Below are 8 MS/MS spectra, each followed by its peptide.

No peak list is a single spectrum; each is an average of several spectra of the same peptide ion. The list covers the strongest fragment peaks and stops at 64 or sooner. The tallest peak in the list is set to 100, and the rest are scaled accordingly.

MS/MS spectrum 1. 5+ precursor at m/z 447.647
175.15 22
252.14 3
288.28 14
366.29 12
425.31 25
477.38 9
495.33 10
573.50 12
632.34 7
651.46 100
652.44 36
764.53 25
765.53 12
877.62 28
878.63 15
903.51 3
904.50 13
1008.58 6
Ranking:
- LSQANLHEVEHVIIPEHLR (confidence 0.90)
PTMs: none
Peak assignments: y1 175.15, y2 288.28, y3 425.31, y5 651.46, y7 877.62, y17-H2O++ 1008.58, y9-H2O+++ or y9-NH3+++ 366.29, y6 or b7 764.53, y5 13C 652.44, y7 13C 878.63

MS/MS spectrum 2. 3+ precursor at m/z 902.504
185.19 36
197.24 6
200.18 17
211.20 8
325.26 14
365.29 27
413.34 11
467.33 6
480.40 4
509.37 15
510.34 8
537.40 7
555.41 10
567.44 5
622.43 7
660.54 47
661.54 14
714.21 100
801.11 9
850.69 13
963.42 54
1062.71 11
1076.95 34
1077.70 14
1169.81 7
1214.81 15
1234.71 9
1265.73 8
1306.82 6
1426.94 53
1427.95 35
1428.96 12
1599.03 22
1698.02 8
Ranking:
- LAGQALNLNLVGDPDLVARDPVVAFK (confidence 0.90)
PTMs: none
Peak assignments: y3 365.29, y6 660.54, y11 1214.81, y13 1426.94, y13++ 714.21, y15 1599.03, y16 1698.02, y18++ 963.42, y20++ 1076.95, b2 185.19, b6-NH3 537.40, a5 413.34, y6 13C 661.54, y13 13C 1427.95

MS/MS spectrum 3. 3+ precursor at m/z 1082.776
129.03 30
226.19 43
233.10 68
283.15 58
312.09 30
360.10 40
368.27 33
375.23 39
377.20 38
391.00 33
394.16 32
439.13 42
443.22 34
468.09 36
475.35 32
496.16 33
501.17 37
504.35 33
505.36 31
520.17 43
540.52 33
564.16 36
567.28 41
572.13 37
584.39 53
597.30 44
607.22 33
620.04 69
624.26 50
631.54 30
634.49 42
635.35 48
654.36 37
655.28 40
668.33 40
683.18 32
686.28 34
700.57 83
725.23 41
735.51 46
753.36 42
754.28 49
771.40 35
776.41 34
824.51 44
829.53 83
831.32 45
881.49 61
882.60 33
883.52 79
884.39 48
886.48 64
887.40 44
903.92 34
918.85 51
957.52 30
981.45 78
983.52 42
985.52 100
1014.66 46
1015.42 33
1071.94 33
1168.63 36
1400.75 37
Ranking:
- M(ox)YQGAGAGM(ox)GDAAGM(ox)DEDAPSGGSGAGPKIEEVD (confidence 0.90)
PTMs: oxidation on M1, oxidation on M9 and oxidation on M15
Peak assignments: y2 233.10, y7 829.53, y8 886.48, y9 957.52, y10 1014.66, b3 439.13, b4 496.16, b5 567.28, b6 624.26, b17++ 831.32, a2 283.15, y8 13C 887.40

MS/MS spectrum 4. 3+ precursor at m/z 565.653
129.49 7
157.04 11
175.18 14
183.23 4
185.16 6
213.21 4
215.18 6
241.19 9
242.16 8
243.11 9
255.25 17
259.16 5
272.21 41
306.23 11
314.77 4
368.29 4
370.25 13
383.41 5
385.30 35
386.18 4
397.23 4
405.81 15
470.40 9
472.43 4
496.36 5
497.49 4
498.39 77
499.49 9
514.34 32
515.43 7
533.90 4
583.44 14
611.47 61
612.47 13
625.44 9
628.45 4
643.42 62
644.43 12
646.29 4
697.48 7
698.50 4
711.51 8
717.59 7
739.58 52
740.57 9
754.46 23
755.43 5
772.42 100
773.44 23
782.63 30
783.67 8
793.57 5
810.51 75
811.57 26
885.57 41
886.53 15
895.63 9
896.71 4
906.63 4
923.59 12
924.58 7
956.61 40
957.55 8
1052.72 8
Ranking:
- RDLLLQALEEELPR (confidence 0.99)
PTMs: none
Peak assignments: y1 175.18, y4 514.34, y5 643.42, y6 772.42, y7 885.57, y8 956.61, b4 498.39, b5 611.47, b5++ 306.23, b6 739.58, b6++ 370.25, b7 810.51, b7++ 405.81, b8 923.59, b9 1052.72, y4-H2O 496.36, y5-H2O 625.44, y6-H2O 754.46, y9-H2O++ 533.90, b7-NH3 793.57, b8-NH3 906.63, a5 583.44, a6 711.51, y2-NH3 or b2-NH3 255.25, y2 or b2 272.21, y3 or b3 385.30, a4 or y8-NH3++ 470.40, b4 13C 499.49, y4 13C 515.43, b5 13C 612.47, y5 13C 644.43, b6 13C 740.57, y6 13C 773.44, b7 13C 811.57, y7 13C 886.53, b8 13C 924.58, y8 13C 957.55

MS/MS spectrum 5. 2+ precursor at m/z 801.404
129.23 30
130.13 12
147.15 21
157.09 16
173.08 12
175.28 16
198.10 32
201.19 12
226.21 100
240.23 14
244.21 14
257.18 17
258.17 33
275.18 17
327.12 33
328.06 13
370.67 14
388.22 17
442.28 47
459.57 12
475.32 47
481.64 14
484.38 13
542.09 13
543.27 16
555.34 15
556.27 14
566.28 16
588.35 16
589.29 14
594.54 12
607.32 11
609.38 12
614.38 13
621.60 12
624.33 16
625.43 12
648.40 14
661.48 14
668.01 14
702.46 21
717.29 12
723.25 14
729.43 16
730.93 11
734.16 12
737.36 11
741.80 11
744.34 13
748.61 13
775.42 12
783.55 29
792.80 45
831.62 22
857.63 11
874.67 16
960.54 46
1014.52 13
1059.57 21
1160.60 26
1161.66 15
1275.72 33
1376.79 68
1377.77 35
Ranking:
- PQTDTVEENLSIQK (confidence 0.99)
PTMs: none
Peak assignments: y1 147.15, y2 275.18, y3 388.22, y4 475.32, y5 588.35, y6 702.46, y7 831.62, y8 960.54, y9 1059.57, y10 1160.60, y11 1275.72, y12 1376.79, b2 226.21, b3 327.12, b4 442.28, b5 543.27, b9 1014.52, y1-H2O 129.23, y2-H2O 257.18, y2-NH3 258.17, b6-H2O 624.33, a2 198.10, a6 614.38, p-H2O++ 792.80, y10 13C 1161.66, y12 13C 1377.77

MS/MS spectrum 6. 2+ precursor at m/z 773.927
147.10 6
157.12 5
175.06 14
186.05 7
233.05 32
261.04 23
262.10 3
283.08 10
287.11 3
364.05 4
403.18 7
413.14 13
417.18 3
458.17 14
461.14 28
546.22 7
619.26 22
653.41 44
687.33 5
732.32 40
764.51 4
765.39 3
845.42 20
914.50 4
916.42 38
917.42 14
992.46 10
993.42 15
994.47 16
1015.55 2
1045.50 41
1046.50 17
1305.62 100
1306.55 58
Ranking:
- LKPYEAIISEVER (confidence 0.99)
PTMs: none
Peak assignments: y1 175.06, y3 403.18, y5 619.26, y6 732.32, y7 845.42, y8 916.42, y9 1045.50, y11 1305.62, y11++ 653.41, b9 1015.55, b12++ 687.33, y1-H2O 157.12, y2-NH3 287.11, y8 13C 917.42, y9 13C 1046.50, y11 13C 1306.55

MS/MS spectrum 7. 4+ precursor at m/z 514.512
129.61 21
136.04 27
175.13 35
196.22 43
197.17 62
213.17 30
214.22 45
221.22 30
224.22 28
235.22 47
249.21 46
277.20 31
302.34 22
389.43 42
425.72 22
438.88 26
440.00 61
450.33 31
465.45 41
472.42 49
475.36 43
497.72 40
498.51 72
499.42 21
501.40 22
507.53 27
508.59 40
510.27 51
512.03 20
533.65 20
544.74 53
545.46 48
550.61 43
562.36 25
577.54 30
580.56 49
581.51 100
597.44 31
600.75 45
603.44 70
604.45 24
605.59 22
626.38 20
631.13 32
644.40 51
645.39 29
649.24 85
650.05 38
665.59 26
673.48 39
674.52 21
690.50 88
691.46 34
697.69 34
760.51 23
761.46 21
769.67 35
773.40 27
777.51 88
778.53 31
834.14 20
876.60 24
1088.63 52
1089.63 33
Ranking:
- QLFEGSPHAPDVSSSNVRK (confidence 0.99)
PTMs: none
Peak assignments: y5 603.44, y5++ 302.34, y6 690.50, y7 777.51, y8 876.60, y8++ 438.88, y10 1088.63, y10++ 544.74, y11++ 580.56, y12++ 649.24, y13++ 697.69, y13+++ 465.45, y15++ 769.67, y16++ 834.14, b2-H2O 224.22, b4-NH3 501.40, b6-H2O 644.40, a2 214.22, b3 or y7++ 389.43, y7-NH3 or y15-H2O++ 760.51, p-H2O++++ 510.27, y5 13C 604.45, y6 13C 691.46, y7 13C 778.53, y10 13C 1089.63

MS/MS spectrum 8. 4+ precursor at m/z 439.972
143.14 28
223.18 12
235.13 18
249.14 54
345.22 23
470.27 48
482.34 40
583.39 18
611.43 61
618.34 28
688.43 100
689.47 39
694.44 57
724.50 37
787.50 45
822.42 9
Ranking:
- LHEGEQYIVAFGHEK (confidence 0.90)
PTMs: none
Peak assignments: y4 470.27, y6 688.43, y7 787.50, y14++ 822.42, b6 694.44, a2 223.18

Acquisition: This one is from Zea mays. MS2 fragmentation method: HCD. Fragment tolerance: 0.5 m/z.